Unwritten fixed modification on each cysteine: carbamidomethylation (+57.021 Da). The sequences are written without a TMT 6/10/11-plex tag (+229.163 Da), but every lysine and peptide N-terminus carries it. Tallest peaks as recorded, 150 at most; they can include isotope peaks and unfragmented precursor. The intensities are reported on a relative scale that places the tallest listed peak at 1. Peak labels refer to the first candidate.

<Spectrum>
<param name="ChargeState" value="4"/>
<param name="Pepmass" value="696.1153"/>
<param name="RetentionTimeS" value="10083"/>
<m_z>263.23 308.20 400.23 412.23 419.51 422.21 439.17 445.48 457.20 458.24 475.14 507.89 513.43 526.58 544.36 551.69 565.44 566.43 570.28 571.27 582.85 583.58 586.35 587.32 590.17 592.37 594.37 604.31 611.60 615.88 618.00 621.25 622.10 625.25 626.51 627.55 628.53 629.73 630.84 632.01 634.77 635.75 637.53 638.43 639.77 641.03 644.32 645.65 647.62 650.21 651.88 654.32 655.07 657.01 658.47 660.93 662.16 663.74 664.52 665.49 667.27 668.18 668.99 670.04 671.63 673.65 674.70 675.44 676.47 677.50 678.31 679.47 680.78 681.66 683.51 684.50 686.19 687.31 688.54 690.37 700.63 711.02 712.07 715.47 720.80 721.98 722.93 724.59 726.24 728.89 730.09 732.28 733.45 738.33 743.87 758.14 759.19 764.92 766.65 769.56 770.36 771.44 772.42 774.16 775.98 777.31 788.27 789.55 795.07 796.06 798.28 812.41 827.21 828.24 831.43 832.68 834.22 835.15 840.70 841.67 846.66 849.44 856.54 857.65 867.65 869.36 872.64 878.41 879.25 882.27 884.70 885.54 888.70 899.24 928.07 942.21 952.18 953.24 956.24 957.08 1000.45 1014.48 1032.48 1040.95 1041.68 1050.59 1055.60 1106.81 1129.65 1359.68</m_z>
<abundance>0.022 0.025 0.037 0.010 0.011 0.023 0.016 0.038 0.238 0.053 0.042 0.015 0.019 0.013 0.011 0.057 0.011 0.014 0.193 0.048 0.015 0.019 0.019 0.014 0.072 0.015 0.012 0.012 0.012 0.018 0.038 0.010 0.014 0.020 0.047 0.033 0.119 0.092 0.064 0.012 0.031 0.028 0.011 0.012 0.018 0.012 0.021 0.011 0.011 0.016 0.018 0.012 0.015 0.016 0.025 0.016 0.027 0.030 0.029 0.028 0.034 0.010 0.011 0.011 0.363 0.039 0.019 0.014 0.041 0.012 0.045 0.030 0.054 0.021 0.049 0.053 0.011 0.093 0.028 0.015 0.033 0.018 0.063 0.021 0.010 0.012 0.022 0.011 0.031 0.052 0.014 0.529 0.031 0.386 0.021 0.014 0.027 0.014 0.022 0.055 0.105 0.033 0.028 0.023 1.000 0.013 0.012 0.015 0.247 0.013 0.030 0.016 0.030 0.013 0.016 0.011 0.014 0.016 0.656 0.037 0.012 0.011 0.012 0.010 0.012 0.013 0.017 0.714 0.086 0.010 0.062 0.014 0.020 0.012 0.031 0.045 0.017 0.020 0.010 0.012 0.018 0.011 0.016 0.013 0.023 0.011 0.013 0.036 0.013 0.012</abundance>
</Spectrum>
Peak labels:
mz,ion
263.23,y2
400.23,y3
457.20,y4
458.24,y4 13C
570.28,y5
571.27,y5 13C
628.53,b13^3
671.63,b14^3
683.51,y6
732.28,y20^3 or b16-18^3
738.33,b16^3
769.56,b10^2
770.36,y7
771.44,y7 13C
775.98,b17^3
795.07,b18^3
840.70,b19^3
878.41,b20^3
884.70,b12^2
942.21,b13^2
First choice: KHISQISVADDDDESLLGHLM
Confidence: almost certain
Lower-ranked matches: nothing close
PTMs: only the fixed ones
Elemental formula: C114[13C]8H199N29[15N]2O40S
Monoisotopic mass: 2780.4420 Da
Mass error: -3.6 ppm
Matched intensity: 63%
Cleavages seen: 10 of 20
Species: Rattus norvegicus
Measured neutral mass: 2780.432 Da
Cleavage: one end was not made by the enzyme
Order taken from the database: K1-D10

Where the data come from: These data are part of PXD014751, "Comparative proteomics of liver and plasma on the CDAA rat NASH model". The sample is from Rattus norvegicus. The sample: strain: Han Wistar (RjHan:WI); time: 12 weeks on diet; diet: CDAA and CSAA animals mixed in one TMT plex. Proteins were proteolysed with trypsin. The instrument was Orbitrap Fusion Lumos, and the fragmentation method was CID. MS2 resolution: low (0.5 m/z tolerance).